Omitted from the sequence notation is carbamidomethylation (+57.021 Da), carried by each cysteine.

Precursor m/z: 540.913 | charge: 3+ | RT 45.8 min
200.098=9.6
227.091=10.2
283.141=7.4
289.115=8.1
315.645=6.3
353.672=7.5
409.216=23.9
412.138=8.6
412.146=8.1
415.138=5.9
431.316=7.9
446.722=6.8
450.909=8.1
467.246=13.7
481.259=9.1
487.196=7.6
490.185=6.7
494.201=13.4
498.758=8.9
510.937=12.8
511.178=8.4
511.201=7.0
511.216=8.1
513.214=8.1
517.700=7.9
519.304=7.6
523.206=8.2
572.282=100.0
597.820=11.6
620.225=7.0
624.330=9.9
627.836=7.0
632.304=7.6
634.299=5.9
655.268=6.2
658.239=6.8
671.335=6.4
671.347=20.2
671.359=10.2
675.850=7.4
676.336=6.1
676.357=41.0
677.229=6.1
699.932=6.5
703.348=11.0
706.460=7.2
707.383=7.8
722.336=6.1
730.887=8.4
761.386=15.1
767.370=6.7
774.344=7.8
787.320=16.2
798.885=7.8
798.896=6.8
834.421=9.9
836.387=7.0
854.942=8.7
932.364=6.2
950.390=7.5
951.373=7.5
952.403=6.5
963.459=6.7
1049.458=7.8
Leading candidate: NHCVFEYVYFSR - high
Mods: only the fixed ones
Intensity explained: 31%
Bonds covered: 7 of 11
From protein: Amidophosphoribosyltransferase (purF, A0ABY6I124)
Position in protein: 258-269
Neutral mass: 1619.717 Da
Marked peaks: 409.216 y3 +FSR, 572.282 y4 +Y, 671.347 y5 +V, 834.421 y6 +Y, 963.459 y7 +E, 412.138 b3 +NHC, 511.201 b4 +V, 787.320 b6 +FE, 950.390 b7 +Y, 1049.458 b8 +V, 932.364 b7-H2O

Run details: organism=Candidatus Lokiarchaeum ossiferum. Experimental condition: material: formaldehyde-crosslinked cell lysate; treatment: IgG beads (control); extract: immunoprecipitation, on-bead digest. Digestion was done with trypsin. Instrument = timsTOF HT.